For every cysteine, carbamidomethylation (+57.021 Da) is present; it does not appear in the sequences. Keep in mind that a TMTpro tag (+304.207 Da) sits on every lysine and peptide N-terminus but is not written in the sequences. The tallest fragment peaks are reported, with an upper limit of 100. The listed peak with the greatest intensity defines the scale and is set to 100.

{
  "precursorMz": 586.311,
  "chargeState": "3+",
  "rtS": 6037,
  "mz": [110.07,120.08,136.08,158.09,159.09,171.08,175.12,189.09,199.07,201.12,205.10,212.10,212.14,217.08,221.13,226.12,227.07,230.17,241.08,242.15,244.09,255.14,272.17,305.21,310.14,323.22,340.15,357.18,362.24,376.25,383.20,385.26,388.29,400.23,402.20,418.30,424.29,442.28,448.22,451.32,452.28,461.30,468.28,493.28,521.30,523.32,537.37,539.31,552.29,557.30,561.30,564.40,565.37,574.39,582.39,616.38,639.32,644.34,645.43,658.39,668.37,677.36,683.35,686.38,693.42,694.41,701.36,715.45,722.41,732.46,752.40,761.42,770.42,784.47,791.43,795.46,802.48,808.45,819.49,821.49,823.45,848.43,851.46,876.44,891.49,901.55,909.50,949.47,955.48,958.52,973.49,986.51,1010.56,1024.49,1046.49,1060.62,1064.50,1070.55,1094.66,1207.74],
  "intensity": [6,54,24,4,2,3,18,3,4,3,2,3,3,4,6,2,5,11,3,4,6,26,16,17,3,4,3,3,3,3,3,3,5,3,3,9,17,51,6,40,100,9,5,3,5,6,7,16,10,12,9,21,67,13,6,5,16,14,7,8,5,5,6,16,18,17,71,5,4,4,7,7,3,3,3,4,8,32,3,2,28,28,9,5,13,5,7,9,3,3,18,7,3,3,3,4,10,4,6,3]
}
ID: FLQDTFGSDGLPR, very strong, 99%
Mods: only the fixed ones | Chemical formula: C73[13C]7H122N18[15N]2O24 | Explained intensity: 57% | Cleavages seen: 12 of 12 | Protein match: Lysosomal alpha-mannosidase (Man2b1, O09159) | Species: Mus musculus | Neutral mass: 1755.911 Da | Order not shown by the fragments: none
Peak assignments:
120.08	F immonium
158.09	y1-NH3
175.12	y1
189.09	int(DT-CO)
199.07	int(DT-H2O)
205.10	int(FG)
217.08	int(DT)
242.15	int(LQ)
244.09	int(QD)
255.14	y2-NH3
272.17	y2
305.21	cleaved tag
357.18	int(LQD)
385.26	y3
424.29	a1
442.28	y4
452.28	b1
537.37	a2
557.30	y5
565.37	b2
644.34	y6
683.35	y7-H2O
693.42	b3
701.36	y7
791.43	b4-NH3
808.45	b4
848.43	y8
891.49	b5-H2O
909.50	b5
949.47	y9
1046.49	y10-H2O
1064.50	y10
Further peaks fit a co-eluting peptide: GVIASSVGTILK/3 at m/z 585.04, with y1 451.32, b2 461.30, y2 564.40, b3 574.39, b4 645.43, b5 732.46, b6 819.49

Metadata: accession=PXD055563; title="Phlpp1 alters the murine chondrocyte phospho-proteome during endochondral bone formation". The sample analysed here came from Mus musculus. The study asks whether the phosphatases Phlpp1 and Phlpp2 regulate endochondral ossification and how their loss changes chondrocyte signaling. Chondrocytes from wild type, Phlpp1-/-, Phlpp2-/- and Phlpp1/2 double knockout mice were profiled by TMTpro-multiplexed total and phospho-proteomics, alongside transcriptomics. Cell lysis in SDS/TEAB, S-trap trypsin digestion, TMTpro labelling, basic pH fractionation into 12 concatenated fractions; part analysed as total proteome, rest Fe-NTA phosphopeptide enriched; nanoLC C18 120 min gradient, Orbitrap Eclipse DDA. Conditions of this sample: material: chondrocytes; extract: total protein (unenriched); fraction: 08. The peptides come from proteins digested with trypsin.